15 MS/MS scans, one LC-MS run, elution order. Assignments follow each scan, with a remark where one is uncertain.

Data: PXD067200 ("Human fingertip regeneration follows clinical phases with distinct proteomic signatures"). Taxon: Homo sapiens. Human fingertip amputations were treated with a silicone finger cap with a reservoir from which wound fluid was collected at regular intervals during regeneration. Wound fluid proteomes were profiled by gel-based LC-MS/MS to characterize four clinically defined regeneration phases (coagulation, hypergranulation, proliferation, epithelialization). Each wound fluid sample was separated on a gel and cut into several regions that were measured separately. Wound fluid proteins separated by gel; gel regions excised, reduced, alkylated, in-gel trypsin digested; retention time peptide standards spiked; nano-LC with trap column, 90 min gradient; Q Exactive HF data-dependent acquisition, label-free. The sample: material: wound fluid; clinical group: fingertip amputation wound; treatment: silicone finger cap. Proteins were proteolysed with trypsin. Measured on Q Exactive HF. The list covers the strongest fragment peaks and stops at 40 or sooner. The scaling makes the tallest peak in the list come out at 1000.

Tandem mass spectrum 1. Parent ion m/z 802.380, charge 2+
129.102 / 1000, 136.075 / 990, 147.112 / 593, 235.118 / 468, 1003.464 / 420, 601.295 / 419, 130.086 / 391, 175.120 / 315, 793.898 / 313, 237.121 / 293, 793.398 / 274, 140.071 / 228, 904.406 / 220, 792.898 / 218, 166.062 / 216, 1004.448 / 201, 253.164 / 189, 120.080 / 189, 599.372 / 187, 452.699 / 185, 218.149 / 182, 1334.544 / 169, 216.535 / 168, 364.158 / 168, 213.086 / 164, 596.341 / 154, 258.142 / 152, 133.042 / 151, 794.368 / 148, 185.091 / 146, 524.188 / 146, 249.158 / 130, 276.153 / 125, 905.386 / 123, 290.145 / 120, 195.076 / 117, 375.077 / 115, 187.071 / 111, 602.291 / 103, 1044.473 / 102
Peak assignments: nothing assigned
Matches: unidentified

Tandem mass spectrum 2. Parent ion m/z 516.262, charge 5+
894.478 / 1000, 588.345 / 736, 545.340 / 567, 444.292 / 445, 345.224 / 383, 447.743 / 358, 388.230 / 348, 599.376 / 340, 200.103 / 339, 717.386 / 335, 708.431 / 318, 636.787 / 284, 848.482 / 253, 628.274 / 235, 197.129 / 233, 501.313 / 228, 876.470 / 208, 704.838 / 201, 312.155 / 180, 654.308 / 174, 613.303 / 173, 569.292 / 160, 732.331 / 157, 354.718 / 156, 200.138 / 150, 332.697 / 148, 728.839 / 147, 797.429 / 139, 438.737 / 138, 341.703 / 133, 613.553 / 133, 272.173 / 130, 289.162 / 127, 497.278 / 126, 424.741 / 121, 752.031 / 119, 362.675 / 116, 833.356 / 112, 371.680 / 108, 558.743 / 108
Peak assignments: 197.129 (internal PV); 200.103 (internal AQ); 312.155 (internal PVD); 332.697 (y6-H2O(2+)); 341.703 (y6(2+)); 345.224 (y3); 438.737 (y8-H2O(2+)); 444.292 (y4); 447.743 (y8(2+)); 497.278 (y9(2+)); 545.340 (y5); 569.292 (b5); 628.274 (b10-NH3(2+)); 636.787 (b10(2+)); 797.429 (y7); 876.470 (y8-H2O); 894.478 (y8)
Matches: {"KPVDEYKDC[Carbamidomethyl]HLAQVPS[Formyl]HTVVAR": "40%"}

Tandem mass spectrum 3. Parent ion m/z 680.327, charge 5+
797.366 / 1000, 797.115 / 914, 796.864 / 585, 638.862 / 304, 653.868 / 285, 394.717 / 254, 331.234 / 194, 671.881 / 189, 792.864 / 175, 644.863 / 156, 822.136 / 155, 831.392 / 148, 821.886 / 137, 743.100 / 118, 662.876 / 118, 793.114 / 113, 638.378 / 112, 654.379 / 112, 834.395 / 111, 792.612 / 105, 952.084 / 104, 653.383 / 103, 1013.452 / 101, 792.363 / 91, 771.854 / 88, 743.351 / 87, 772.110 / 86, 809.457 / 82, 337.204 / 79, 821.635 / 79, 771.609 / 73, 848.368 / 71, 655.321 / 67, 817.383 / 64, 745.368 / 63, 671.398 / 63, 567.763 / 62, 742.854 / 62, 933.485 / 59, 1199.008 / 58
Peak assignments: 331.234 (y3); 337.204 (y6(2+)); 394.717 (y7(2+)); 567.763 (y10(2+)); 745.368 (y13(2+)); 831.392 (y15(2+))
Matches: {"[Acetyl]-LVTDLTKVHTEC[Carbamidomethyl]C[Carbamidomethyl]HGDLLEC[Carbamidomethyl]ADDRADLAK": "20%", "LVTDLTK[Acetyl]VHTEC[Carbamidomethyl]C[Carbamidomethyl]HGDLLEC[Carbamidomethyl]ADDRADLAK": "10%"}
The site of the modification is ambiguous.

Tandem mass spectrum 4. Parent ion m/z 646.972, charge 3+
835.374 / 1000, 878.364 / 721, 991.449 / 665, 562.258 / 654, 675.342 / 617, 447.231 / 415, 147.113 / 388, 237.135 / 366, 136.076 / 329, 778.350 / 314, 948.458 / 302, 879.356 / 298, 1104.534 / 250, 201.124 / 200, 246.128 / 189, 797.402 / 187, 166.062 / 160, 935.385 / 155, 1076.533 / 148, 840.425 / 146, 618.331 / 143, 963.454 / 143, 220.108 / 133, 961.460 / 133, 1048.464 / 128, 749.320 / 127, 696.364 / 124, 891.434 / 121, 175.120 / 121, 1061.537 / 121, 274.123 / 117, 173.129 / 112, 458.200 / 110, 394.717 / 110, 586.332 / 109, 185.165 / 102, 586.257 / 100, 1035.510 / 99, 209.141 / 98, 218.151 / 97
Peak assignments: nothing assigned
Matches: none found

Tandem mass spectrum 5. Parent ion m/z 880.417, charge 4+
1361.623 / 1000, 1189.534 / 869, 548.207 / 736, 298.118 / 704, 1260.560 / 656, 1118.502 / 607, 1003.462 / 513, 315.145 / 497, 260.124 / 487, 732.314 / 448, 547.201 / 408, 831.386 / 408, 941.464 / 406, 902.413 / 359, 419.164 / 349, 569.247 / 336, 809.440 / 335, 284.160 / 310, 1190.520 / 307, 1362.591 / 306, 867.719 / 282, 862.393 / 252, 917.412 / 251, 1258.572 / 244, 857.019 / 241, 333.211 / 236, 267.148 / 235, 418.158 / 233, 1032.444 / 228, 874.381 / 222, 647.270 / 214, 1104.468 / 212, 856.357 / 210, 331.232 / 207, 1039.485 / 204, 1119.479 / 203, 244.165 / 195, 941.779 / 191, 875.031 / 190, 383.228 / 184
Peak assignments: 260.124 (internal TSA); 569.247 (y4); 732.314 (y5); 831.386 (y6); 902.413 (y7); 1003.462 (y8); 1118.502 (y9); 1258.572 (b23(2+))
Matches: {"VTITRDTSASTAYMELSSLR[Deamidated]SEDTAVYYC[Carbamidomethyl]AR": "25%", "VTITRDTSASTAYMELSSLRSEDTAVYYC[Carbamidomethyl]AR as its M+1 isotope": "5%"}

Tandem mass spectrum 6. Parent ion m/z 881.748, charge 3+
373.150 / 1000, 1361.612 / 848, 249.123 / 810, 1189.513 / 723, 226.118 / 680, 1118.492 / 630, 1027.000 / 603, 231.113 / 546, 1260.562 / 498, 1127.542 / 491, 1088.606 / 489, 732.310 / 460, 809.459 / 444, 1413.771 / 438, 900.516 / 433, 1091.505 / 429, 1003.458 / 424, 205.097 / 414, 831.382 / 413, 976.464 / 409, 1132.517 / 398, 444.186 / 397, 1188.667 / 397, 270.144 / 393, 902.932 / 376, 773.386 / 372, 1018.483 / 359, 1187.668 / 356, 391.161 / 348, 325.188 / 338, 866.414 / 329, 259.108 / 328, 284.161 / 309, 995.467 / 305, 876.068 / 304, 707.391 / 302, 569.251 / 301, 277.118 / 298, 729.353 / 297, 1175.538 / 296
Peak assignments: 569.251 (y4); 732.310 (y5); 831.382 (y6); 1003.458 (y8); 1118.492 (y9)
Matches: {"N[Deamidated]SLYLQMNSLKTEDTAVYYC[Carbamidomethyl]AR as its M+2 isotope": "25%", "NSLYLQMN[Deamidated]SLKTEDTAVYYC[Carbamidomethyl]AR as its M+2 isotope": "25%", "NSLYLQ[Deamidated]MNSLKTEDTAVYYC[Carbamidomethyl]AR as its M+2 isotope": "5%"}

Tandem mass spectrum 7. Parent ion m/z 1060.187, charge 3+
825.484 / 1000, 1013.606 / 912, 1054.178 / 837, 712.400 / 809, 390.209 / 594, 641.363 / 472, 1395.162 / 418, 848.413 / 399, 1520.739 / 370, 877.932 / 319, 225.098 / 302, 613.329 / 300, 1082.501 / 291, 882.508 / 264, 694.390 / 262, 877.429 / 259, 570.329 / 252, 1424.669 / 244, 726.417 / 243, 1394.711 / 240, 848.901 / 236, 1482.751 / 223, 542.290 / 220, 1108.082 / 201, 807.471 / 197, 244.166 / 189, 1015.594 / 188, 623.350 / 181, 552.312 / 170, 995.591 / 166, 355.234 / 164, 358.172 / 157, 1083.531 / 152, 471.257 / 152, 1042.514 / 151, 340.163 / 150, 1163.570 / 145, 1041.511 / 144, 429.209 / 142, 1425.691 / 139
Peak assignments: nothing assigned
Matches: no peptide assigned

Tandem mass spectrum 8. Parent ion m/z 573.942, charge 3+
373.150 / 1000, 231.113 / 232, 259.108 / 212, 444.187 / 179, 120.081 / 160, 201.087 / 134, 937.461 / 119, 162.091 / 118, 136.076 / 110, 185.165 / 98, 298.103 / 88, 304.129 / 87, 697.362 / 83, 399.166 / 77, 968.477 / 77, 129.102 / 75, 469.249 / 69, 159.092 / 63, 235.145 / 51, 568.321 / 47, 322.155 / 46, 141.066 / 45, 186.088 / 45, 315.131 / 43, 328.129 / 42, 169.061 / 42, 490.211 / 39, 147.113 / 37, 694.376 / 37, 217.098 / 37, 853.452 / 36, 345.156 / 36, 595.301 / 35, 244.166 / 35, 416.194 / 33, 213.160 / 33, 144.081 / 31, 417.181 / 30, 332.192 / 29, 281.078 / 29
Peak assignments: 120.081 (Imm-F); 129.102 (y1-H2O); 136.076 (Imm-Y); 147.113 (y1); 159.092 (Imm-W); 162.091 (a1); 304.129 (b2); 332.192 (y3); 469.249 (y4); 490.211 (b3); 568.321 (y5); 697.362 (y6); 853.452 (y8); 968.477 (y9)
Matches: {"[Acetyl]-FNWYVDGVEVHNAK": "85%"}

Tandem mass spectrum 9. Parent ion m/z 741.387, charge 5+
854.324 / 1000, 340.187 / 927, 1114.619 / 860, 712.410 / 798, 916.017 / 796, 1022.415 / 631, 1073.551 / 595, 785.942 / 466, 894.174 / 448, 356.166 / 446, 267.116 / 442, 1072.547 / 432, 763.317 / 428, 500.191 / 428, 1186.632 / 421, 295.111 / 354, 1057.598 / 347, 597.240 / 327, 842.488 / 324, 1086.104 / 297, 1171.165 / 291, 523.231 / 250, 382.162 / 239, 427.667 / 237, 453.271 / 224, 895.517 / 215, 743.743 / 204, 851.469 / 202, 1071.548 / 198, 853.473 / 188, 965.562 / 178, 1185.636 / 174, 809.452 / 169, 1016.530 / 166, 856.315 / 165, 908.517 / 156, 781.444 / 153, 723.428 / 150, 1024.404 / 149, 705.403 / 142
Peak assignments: nothing assigned
Matches: unidentified

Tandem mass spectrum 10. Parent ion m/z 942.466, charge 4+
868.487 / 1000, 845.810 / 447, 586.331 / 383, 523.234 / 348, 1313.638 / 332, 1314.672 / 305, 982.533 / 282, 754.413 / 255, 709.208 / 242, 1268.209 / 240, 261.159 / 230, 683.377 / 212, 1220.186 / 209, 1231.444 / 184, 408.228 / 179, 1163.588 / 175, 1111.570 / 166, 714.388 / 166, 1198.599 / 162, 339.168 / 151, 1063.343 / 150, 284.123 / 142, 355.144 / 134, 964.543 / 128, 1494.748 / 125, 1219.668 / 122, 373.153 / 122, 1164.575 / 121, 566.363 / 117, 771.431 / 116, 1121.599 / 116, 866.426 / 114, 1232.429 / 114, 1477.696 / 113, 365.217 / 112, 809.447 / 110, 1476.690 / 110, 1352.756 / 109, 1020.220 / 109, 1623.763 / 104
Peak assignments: nothing assigned
Matches: no peptide assigned

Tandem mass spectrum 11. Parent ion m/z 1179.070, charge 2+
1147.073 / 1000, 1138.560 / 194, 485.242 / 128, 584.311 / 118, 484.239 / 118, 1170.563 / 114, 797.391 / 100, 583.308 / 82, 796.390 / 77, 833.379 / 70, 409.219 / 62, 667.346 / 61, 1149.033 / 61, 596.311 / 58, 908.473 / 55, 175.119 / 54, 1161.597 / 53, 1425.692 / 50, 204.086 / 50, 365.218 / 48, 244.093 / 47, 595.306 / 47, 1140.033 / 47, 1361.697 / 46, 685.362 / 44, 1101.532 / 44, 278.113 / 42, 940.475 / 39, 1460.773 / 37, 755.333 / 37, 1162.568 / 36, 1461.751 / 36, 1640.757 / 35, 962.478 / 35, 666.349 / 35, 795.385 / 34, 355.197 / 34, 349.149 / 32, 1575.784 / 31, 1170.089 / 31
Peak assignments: 175.119 (y1); 278.113 (b2); 349.149 (b3); 409.219 (y3); 940.475 (y15(2+)); 1170.563 (precursor-NH3(2+))
Matches: {"NYAEAKDVFLGM[Carbamidomethyl]FLYEYAR": "15%", "NYAEAK[Carbamidomethyl]DVFLGMFLYEYAR": "10%", "NYAEAKD[Carbamidomethyl]VFLGMFLYEYAR": "5%", "NYAEAKDVFLGMFLYE[Carbamidomethyl]YAR": "5%"}
The site of the modification is ambiguous.

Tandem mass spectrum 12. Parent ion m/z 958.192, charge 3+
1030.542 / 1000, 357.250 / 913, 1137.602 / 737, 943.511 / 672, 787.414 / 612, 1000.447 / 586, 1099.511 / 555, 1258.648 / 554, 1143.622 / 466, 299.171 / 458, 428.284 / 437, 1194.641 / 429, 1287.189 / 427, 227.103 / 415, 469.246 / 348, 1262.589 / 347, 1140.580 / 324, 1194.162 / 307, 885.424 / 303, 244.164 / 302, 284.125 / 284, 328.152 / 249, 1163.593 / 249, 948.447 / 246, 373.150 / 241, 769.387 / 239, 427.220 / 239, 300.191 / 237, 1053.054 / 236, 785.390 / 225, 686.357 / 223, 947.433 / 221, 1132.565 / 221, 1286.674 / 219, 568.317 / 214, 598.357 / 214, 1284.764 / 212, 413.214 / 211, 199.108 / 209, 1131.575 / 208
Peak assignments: 299.171 (internal LGQ); 300.191 (b3); 357.250 (y3); 428.284 (y4); 598.357 (b6); 785.390 (y16-H2O(2+)); 787.414 (y7); 943.511 (y9); 1030.542 (y10); 1053.054 (y20(2+)); 1143.622 (y11); 1194.641 (y23(2+)); 1258.648 (y12); 1287.189 (y25(2+))
Matches: {"SVLGQLGITK[Trimethyl]VFSNGADLSGVTEEAPLK": "35%"}

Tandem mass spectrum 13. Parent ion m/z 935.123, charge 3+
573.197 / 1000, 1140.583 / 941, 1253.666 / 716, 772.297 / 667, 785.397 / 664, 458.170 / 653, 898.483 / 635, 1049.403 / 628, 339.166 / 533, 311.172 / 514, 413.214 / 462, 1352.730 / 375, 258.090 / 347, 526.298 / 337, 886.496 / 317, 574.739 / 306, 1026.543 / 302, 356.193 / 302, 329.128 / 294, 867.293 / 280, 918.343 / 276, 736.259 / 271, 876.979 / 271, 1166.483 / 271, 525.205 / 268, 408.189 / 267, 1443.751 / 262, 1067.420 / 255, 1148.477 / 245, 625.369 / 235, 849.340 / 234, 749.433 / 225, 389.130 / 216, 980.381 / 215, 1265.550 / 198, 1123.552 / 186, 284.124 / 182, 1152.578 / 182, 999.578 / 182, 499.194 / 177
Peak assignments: 573.197 (b5-NH3); 1049.403 (b9)
Matches: {"MSDQQLDC[Carbamidomethyl]ALDLM[Oxidation]RRLPPQ[Deamidated]QIEK as its M+1 isotope": "10%", "MSDQQLDC[Carbamidomethyl]ALDLM[Oxidation]RRLPPQQIEK as its M+2 isotope": "10%", "MSDQQLDC[Carbamidomethyl]ALDLM[Oxidation]RRLPPQQ[Deamidated]IEK as its M+1 isotope": "10%", "MSDQQ[Deamidated]LDC[Carbamidomethyl]ALDLM[Oxidation]RRLPPQQIEK as its M+1 isotope": "5%"}
A deamidated peptide is hard to tell from a heavier isotope of the unmodified one.

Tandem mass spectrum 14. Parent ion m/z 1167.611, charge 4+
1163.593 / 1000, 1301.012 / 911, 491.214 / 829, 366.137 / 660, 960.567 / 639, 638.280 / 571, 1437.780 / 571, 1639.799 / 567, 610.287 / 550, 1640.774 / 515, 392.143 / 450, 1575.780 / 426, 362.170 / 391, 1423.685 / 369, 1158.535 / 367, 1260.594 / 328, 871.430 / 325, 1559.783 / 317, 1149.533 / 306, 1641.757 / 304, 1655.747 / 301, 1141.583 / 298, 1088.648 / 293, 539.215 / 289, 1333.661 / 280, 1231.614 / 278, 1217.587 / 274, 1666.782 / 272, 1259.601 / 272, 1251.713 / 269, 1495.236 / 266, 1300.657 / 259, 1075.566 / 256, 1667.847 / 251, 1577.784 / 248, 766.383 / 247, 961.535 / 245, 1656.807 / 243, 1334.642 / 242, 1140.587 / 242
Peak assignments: 362.170 (b3); 392.143 (internal FDE); 491.214 (b4); 539.215 (internal FDEF); 610.287 (a5); 638.280 (b5); 766.383 (b6); 960.567 (y8); 1075.566 (b9); 1088.648 (y9); 1251.713 (y10); 1300.657 (b21(2+)); 1333.661 (b11); 1437.780 (y12); 1495.236 (b24(2+))
Matches: {"VFDEFKPLVEEPQNLIK[Trimethyl]QNC[Carbamidomethyl]ELFEQLGEYKFQNALLVR": "35%"}

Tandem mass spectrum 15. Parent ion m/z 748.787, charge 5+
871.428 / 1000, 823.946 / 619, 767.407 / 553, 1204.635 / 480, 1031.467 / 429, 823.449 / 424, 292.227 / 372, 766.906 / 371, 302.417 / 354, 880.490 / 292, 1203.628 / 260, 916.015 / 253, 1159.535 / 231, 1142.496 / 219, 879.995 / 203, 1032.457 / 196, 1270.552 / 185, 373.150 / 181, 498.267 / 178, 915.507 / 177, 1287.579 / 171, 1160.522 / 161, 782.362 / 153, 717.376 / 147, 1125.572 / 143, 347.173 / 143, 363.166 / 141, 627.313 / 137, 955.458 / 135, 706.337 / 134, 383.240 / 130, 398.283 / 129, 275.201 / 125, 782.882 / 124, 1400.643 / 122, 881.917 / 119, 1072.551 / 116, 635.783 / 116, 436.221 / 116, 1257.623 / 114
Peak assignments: 347.173 (internal FAQ); 363.166 (internal AQY); 383.240 (y3); 436.221 (y7(2+)); 498.267 (y4); 627.313 (y5); 635.783 (y10-NH3(2+)); 767.407 (b13(2+)); 782.362 (y12(2+)); 823.946 (b14(2+)); 871.428 (y7); 880.490 (b15(2+)); 881.917 (y14(2+)); 916.015 (b16(2+)); 955.458 (y15(2+)); 1031.467 (y8); 1142.496 (y9-NH3); 1159.535 (y9); 1270.552 (y10-NH3); 1287.579 (y10); 1400.643 (y11)
Matches: {"FK[Trimethyl]DLGEENFKALVLIAFAQYLQQC[Carbamidomethyl]PFEDHVK": "20%", "FKDLGEENFK[Trimethyl]ALVLIAFAQYLQQC[Carbamidomethyl]PFEDHVK": "15%"}
The site of the modification is ambiguous.